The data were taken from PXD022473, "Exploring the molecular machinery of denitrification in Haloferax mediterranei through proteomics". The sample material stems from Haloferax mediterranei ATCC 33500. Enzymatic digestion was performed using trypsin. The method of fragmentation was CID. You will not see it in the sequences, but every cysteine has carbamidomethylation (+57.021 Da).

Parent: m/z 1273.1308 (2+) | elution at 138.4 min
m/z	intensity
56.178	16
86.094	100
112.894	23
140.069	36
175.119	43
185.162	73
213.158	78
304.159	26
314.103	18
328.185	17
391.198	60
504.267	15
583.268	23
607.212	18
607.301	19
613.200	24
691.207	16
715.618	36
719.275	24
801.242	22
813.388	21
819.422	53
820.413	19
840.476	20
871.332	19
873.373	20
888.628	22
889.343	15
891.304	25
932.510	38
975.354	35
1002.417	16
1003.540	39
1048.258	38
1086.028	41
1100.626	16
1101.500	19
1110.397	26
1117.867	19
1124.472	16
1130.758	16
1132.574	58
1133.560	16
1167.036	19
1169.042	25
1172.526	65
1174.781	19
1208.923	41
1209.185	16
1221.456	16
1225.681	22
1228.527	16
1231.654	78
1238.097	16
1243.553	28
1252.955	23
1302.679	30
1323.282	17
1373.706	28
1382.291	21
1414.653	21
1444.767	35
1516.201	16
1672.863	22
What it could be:
1) IVVESDDDEVAAAVEALSDLLSER - 99%
Modifications: none; Monoisotopic mass: 2544.2443 Da; Share of listed intensity explained: 51%; Backbone bonds with an ion: 15 of 23; Protein: Isoleucine--tRNA ligase (ileS, M0J5W5); Residues: 864-887; Taxon: Haloferax mediterranei
Assigned peaks:
ion	m/z
y1	175.119
y2	304.159
y3	391.198
y4	504.267
y7	819.422
y8	932.510
y9	1003.540
y10	1132.574
y11	1231.654
y12	1302.679
y13	1373.706
y14	1444.767
y16	1672.863
y22++	1167.036
b2	213.158
b8	873.373
b9	1002.417
b10	1101.500
b11	1172.526
b12	1243.553
a2	185.162
int(VVE)	328.185
immonium L/I	86.094